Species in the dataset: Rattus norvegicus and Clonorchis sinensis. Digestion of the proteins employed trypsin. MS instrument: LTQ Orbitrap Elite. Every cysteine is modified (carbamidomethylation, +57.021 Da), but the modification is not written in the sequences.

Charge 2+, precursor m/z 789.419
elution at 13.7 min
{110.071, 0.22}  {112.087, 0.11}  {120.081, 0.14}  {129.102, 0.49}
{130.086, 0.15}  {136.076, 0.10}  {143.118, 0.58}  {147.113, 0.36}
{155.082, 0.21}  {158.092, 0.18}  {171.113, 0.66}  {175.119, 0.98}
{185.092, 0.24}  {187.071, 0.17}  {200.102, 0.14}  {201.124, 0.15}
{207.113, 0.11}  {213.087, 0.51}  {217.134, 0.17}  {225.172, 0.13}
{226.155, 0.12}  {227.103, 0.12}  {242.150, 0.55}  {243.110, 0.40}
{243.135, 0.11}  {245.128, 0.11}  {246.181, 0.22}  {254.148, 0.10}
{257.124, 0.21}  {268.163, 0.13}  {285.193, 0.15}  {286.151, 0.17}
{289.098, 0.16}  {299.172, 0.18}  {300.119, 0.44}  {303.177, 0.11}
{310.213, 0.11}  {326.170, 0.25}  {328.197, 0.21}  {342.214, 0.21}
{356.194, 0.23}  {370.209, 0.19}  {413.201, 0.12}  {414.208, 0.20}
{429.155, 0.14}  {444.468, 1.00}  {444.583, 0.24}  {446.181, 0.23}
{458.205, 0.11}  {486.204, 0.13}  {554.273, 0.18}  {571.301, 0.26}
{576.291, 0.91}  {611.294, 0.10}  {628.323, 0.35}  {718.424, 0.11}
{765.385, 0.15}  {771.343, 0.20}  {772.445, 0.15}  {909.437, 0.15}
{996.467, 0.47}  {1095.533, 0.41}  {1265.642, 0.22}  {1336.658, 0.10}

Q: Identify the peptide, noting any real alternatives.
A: GIAAGIVSGSHGPPAMR
Chance of being right: 0.99

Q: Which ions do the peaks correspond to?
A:
y1+ +R: 175.12
y5+: 571.30
y6+ +G: 628.32
y7+ +H: 765.39
y9+ +GS: 909.44
y10+ +S: 996.47
y11+ +V: 1095.53
y13+ +GI: 1265.64
b2+ +GI: 171.11
b3+ +A: 242.15
b5+ +AG: 370.21
y1-NH3+: 158.09
y5-NH3+: 554.27
y6-NH3+: 611.29
a2+: 143.12
a5+: 342.21
int(AAG): 200.10
immonium H: 110.07
immonium R-NH3: 112.09

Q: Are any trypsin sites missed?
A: The peptide contains none.

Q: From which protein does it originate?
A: Uncharacterized protein (CSKR_110528, A0A8T1M1W5, Clonorchis sinensis), residues 95 to 111.

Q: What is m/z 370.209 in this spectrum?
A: Ion: b5+. m/z: 370.209. Corresponds to the first 5 residues (GIAAG), charge 1+.